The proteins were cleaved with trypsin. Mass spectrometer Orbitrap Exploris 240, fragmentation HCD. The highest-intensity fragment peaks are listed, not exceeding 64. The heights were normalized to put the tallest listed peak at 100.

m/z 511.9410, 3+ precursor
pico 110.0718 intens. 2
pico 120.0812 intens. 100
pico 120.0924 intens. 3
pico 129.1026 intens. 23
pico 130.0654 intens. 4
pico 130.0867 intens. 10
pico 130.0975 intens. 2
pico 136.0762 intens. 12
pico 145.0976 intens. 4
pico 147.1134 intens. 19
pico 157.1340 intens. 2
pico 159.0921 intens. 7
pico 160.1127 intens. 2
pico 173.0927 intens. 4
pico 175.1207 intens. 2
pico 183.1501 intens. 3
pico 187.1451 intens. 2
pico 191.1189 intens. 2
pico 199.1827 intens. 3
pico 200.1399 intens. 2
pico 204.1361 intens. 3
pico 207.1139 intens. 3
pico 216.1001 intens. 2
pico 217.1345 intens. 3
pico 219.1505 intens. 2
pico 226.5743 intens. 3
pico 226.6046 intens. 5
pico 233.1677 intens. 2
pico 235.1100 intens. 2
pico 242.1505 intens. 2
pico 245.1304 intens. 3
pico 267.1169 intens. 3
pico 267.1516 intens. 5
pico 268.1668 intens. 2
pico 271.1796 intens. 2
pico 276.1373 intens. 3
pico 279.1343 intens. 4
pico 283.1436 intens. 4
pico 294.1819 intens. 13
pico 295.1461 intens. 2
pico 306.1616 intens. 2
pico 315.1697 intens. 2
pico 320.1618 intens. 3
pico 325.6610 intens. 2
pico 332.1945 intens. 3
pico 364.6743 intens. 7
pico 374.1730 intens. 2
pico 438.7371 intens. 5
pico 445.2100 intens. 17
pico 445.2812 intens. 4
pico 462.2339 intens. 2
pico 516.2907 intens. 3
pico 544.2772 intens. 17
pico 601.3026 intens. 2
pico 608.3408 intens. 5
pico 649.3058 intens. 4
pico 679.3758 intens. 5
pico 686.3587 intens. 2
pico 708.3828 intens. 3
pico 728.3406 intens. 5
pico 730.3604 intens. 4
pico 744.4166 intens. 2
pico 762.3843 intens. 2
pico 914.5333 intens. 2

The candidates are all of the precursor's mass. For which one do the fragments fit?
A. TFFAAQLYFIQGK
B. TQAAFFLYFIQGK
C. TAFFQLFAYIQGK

Answer C: TAFFQLFAYIQGK.

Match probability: 0.99
Assignments:
120.0812	imm(F)
129.1026	y1-H2O
130.0867	y1-NH3
136.0762	imm(Y)
145.0976	a2
147.1134	y1
173.0927	b2
204.1361	y2
207.1139	int AY-CO
235.1100	int AY
242.1505	int QL
267.1516	int FF-CO
276.1373	int FQ
295.1461	int FF
315.1697	y3-NH3
320.1618	b3
332.1945	y3
445.2812	y4
462.2339	int YIQG
608.3408	y5
679.3758	y6
708.3828	b6